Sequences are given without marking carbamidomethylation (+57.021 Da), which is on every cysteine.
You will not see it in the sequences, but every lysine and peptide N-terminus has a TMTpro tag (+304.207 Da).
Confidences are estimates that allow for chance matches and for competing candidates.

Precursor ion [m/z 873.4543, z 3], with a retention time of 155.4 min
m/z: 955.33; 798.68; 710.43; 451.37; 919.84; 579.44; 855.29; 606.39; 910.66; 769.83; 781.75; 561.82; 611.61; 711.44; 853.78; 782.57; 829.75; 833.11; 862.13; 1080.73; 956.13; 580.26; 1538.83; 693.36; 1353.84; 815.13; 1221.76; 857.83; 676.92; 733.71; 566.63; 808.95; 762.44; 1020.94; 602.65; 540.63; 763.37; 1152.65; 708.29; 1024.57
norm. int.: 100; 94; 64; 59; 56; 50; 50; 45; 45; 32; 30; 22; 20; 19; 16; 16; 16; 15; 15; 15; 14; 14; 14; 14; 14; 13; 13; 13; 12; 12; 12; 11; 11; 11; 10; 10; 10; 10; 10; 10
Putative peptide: TSLPAW[Dioxidation]SAAMDAGLEAMQK (very low, 35%) / other (medium, 65%)
What each peak is: 451.37 is y1; 579.44 is y2; 710.43 is y3; 781.75 is y4; 910.66 is y5; 1080.73 is y7; 606.39 is b3; 1221.76 is b9; 611.61 is b9++; 676.92 is b10++; 1538.83 is b12; 769.83 is b12++; 798.68 is b13++; 855.29 is b14++; 919.84 is b15++; 955.33 is b16++; 1020.94 is b17++; 693.36 is y3-NH3; 602.65 is b9-H2O++; 540.63 is b7++ or y7++; 580.26 is y2 iso1; 711.44 is y3 iso1; 782.57 is y4 iso1

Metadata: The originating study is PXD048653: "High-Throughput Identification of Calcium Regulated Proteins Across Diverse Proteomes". The sample was sourced from Homo sapiens. Proteome integral solubility alteration (PISA) thermal stability assays were used to find proteins whose thermostability changes with calcium, across human cell lysate, yeast lysate and mouse mitochondria. In these runs, HEK293T lysates treated with EGTA, calcium, magnesium or calcium plus magnesium were heated over a 42-62 °C gradient, and the soluble fractions were TMTpro-multiplexed and fractionated. Sample details: strain: HEK293T; material: cell lysate, soluble fraction after heating; treatment: thermal gradient 42-62 °C (PISA); fraction: 2. Enzyme: trypsin. Instrument = Orbitrap Eclipse; fragmentation = CID. Low-resolution MS/MS; allow 0.5 m/z on fragment masses.